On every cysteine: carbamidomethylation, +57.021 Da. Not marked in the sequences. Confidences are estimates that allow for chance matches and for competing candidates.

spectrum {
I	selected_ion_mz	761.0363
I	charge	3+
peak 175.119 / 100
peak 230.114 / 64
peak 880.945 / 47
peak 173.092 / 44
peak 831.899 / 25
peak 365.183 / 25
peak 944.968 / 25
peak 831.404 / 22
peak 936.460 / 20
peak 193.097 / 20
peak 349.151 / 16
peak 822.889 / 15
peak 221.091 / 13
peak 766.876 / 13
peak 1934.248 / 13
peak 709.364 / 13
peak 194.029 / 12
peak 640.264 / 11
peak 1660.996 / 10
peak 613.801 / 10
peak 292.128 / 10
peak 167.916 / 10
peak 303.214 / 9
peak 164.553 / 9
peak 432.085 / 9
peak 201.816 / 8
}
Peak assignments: b2 173.09, y1 175.12, internal-GY-CO 193.10, internal-GY 221.09, b3 230.11, internal-YQ 292.13, internal-GYQ 349.15, y12²⁺ 709.36, y13²⁺ 766.88, y14-NH3²⁺ 822.89, y14²⁺ 831.40, y14²⁺+i 831.90, y15²⁺ 880.95, y16-NH3²⁺ 936.46, y16²⁺ 944.97
Best candidate: TAGYQVEDDAVNDTARFPRR 90%
Modified residues: none
Molecular formula: C96H149N31O34
Calculated mass: 2280.0883 Da
Bonds covered: 8 of 19

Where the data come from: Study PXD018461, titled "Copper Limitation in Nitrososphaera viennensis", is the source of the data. Species: Nitrososphaera viennensis EN76. Sample conditions: strain: EN76; material: cells; treatment: copper limitation (TETA chelator); time: 13 days; extract: TRIzol protein extract. Proteolysis: trypsin. Instrument of acquisition: Q Exactive Plus. Processing: isotope clusters collapsed and converted to charge 1; other peaks left as measured.